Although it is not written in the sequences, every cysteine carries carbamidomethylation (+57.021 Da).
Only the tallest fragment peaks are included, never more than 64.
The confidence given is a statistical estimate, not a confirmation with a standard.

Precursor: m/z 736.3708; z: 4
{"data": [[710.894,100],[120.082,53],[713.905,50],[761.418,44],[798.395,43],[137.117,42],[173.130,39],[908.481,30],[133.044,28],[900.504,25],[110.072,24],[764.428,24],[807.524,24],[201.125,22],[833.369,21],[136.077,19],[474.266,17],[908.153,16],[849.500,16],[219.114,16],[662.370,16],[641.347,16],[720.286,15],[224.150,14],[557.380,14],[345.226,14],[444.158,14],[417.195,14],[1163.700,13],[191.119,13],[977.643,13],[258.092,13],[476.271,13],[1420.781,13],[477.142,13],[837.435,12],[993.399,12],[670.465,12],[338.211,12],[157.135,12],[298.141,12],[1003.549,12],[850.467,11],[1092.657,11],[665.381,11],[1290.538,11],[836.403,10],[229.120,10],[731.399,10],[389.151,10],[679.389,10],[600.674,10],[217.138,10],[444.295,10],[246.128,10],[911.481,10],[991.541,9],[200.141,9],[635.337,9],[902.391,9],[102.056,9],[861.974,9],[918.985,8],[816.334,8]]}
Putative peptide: FAEEENLCIDSITPCADGIHLLVGLR (0.99)
Modifications: only the fixed ones; Theoretical neutral mass: 2941.4314 Da; Explained intensity: 52%; Cleavages seen: 15 of 25; From protein: Dual E2 ubiquitin-conjugating enzyme/E3 ubiquitin-protein ligase BIRC6 (BIRC6, Q9NR09); Residues: 725-750; Taxon: Homo sapiens
Peak labels: 345.23 -> y3, 444.30 -> y4, 557.38 -> y5, 670.47 -> y6, 807.52 -> y7, 1092.66 -> y10, 1163.70 -> y11, 662.37 -> y12++, 1420.78 -> y13, 710.89 -> y13++, 474.27 -> y13+++, 761.42 -> y14++, 918.99 -> y17++, 219.11 -> b2, 720.29 -> b6, 833.37 -> b7, 993.40 -> b8, 1290.54 -> b11-H2O, 191.12 -> a2, 173.13 -> int SI-CO, 201.13 -> int SI, 229.12 -> int ID, 258.09 -> int PC, 389.15 -> int CID, 444.16 -> int PCAD, 102.06 -> E immonium, 110.07 -> H immonium, 120.08 -> F immonium, 133.04 -> C(cam) immonium

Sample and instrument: The sample was obtained from Homo sapiens. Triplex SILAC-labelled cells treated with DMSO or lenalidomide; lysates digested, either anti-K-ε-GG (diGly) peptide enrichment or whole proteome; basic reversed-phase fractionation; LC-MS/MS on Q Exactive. The sample: extract: whole proteome; method: triplex SILAC (light/medium/heavy), basic reversed-phase fractionation, Q Exactive; silac mix: light DMSO, medium lenalidomide 1 uM, heavy lenalidomide 10 uM; fraction: 16. Peptides were produced with trypsin as the protease. Fragmentation type: HCD.